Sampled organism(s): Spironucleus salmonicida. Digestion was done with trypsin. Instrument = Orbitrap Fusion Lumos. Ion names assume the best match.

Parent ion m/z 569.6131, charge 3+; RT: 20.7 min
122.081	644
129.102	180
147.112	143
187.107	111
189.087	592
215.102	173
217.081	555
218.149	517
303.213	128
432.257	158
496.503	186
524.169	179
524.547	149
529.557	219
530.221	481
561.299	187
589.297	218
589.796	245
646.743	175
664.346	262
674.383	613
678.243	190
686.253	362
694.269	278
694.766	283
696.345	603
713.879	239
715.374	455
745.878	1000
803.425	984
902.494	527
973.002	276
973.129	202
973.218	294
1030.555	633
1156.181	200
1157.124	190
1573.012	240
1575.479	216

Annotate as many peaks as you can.
* 147.112 = y1 +K
* 303.213 = y2 +R
* 432.257 = y3 +E
* 561.299 = y4 +E
* 674.383 = y5 +L
* 803.425 = y6 +E
* 902.494 = y7 +V
* 1030.555 = y8 +Q
* 589.297 = y9++ +M[Oxidation]
* 696.345 = y11++ +DV
* 745.878 = y12++ +V
* 217.081 = b2 +SE
* 129.102 = y1-H2O
* 664.346 = y11-CH4SO++
* 713.879 = y12-CH4SO++
* 189.087 = a2
* 187.107 = VD-CO internal
* 215.102 = VD internal
* 589.796 = y9++ isotope

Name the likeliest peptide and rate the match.
- SEVDVM[Oxidation]QVELEERK (prob. 99%)

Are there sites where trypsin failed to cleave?
missed=1; after R13.